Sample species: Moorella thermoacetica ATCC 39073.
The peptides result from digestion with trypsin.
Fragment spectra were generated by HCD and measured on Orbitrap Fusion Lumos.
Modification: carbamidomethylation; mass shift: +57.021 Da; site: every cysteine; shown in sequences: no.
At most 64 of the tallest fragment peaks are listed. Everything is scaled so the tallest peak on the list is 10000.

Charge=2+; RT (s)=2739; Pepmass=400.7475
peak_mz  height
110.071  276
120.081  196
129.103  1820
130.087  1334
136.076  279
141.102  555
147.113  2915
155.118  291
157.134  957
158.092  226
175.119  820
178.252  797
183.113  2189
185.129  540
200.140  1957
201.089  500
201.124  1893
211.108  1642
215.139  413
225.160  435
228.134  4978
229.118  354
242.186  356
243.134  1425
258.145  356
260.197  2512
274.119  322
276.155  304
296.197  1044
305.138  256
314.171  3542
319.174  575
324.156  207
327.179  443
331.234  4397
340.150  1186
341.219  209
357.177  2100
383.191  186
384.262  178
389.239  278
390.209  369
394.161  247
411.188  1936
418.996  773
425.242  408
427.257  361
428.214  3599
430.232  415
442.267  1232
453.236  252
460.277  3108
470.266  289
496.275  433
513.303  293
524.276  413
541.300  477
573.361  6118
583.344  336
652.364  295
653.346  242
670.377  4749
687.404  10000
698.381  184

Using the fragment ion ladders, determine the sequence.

Precursor (2+) at m/z 400.7475: neutral mass 799.480 Da.

Starting from water plus a proton (19.018), the y series reads from the C-terminus:
y1 147.113: +128.095 = K
y2 260.197: +113.084 = L/I
y3 331.234: +71.037 = A
y4 460.277: +129.043 = E
y5 573.361: +113.084 = L/I
y6 687.404: +114.043 = N
From the last y ion to the intact peptide (MH+): 113.08 = L/I

The b-ion series, read from the N-terminus, with a start of 1.007 (one proton):
b2 228.134: +227.127 = tentatively A + R, or L/I + N, or Q + V, order unknown
b3 341.219: +113.085 = L/I
b4 470.266: +129.047 = E
b5 541.300: +71.034 = A
Taking water and the last b ion from MH+ leaves 241.18 = tentatively K + L/I, order unknown

Assigned peptide INLEALK, theoretical mass 799.480 Da. Caveat: nothing in these steps tells L from I.

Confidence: 0.99
Fragment assignments: y6+ 687.404; y5+ 573.361; b2+ 228.134; y6-NH3+ 670.377; y3+ 331.234; int(NLEA) 428.214; int(LEA) 314.171; y4+ 460.277; y1+ 147.113; y2+ 260.197; int(NLE) 357.177; a2+ 200.140; y1-H2O+ 129.103; b2-NH3+ 211.108; int(LE) 243.134; y1-NH3+ 130.087; y4-H2O+ 442.267; int(AL-CO) 157.134; int(AL) 185.129; int(EA) 201.089; b5+ 541.300; int(LE-CO) 215.139; b5-NH3+ 524.276; int(LEAL) 427.257; y2-H2O+ 242.186; a5+ 513.303; b4+ 470.266; b4-NH3+ 453.236; b3+ 341.219